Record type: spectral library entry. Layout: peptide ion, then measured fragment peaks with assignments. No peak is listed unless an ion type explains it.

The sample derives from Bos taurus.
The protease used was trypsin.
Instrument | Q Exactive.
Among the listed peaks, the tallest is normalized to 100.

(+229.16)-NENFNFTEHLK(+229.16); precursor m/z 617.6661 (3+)
102.055 12 imm. E
110.071 89 imm. H
120.081 100 imm. F
230.170 80 cleaved tag
249.098 6 EH-H2O internal
262.119 6 NF internal
267.109 7 EH internal
313.713 28 y3²⁺
344.214 10 b1
376.276 93 y1
473.257 16 b2
489.359 65 y2
587.298 34 b3
611.993 6 precursor-NH3³⁺
626.419 27 y3
734.368 22 b4
755.460 11 y4
820.421 6 a5
848.410 40 b5
856.512 9 y5
995.482 8 b6
1225.566 11 b8
Estimated confidence: 0.99